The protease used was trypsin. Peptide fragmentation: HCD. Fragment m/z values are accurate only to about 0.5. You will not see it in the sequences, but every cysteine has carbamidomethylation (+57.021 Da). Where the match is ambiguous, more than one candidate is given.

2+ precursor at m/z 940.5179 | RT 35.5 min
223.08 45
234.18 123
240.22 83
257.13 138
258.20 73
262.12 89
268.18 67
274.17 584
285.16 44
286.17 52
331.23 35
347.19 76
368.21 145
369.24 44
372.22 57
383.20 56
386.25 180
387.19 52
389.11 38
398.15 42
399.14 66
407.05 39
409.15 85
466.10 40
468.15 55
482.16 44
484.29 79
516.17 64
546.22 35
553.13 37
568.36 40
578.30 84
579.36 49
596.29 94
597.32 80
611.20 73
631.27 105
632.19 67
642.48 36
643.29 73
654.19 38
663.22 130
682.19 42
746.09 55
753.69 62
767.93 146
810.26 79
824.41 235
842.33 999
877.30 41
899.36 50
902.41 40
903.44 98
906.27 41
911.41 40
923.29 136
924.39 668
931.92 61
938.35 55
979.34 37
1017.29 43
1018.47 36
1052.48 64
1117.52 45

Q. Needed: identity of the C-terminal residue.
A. Lysine, symbol K.

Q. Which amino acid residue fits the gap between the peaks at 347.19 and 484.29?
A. Subtraction gives 137.10, which matches the residue mass of histidine (H) (137.06).

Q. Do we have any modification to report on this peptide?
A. None.

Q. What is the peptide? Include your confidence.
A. KKEPIPAVDGVDFHISK (very high, 99%)

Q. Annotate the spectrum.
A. y2 (234.18); b2-17 (240.22); b2 (257.13); y3 (347.19); b3-18 (368.21); b3 (386.25); b3 iso1 (387.19); y4 (484.29); a5 (568.36); b5-18 (578.30); b5 (596.29); y5 (631.27); b15^2 (824.41); y8 (902.41); b11-17 (1117.52)

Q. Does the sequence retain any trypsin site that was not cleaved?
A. n = 2; after K1 and K2.

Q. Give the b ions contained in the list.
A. b2, b3, b5 and b15.